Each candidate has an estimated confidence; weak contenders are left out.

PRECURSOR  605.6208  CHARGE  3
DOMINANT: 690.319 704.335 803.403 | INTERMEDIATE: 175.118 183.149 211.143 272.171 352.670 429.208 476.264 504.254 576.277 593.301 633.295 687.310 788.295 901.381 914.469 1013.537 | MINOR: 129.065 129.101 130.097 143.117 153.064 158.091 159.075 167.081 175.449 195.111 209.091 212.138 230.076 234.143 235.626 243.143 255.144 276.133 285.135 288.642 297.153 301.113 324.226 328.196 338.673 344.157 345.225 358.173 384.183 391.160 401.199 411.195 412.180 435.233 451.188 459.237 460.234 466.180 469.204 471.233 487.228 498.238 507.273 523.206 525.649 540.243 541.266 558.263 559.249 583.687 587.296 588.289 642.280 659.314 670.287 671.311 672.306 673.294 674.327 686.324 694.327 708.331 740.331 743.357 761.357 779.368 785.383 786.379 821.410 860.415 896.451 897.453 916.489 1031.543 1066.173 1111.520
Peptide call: KNDAFQPLLGES(+79.97)YPR 99%
Modified residues: phosphorylation on S12
Error: +0.3 ppm
Explained intensity: 80%
Order not fixed by the main ion series: K1-N2, G10-S12
Annotated peaks: y1-NH3 158.09, y1 175.12, internal PL-CO 183.15, internal PL 211.14, internal ND 230.08, b2 243.14, y2-NH3 255.14, y2 272.17, internal FQ 276.13, b5²⁺ 288.64, internal NDA 301.11, internal PLL 324.23, b6-NH3²⁺ 344.16, b6²⁺ 352.67, b3 358.17, b7²⁺ 401.20, b4-H2O 411.20, b4-NH3 412.18, b4 429.21, y3 435.23, y7²⁺ 451.19, y4-H3PO4 504.25, y9-H3PO4²⁺ 507.27, b5-H2O 558.26, b5-NH3 559.25, b5 576.28, y5-H3PO4 633.30, b6-H2O 686.32, b6-NH3 687.31, y6-H3PO4 690.32, b6 704.34, y6 788.30, y7-H3PO4 803.40, b8-H2O 896.45, b8-NH3 897.45, y7 901.38, b8 914.47, y8-H3PO4 916.49, y9-H3PO4 1013.54, y9 1111.52

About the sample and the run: Organism: Xenopus tropicalis. Sample details: material: whole embryo lysate, soluble fraction; genotype: wild type; treatment: uninjected control; time: stage 10. For these measurements the instrument was LTQ Orbitrap Elite.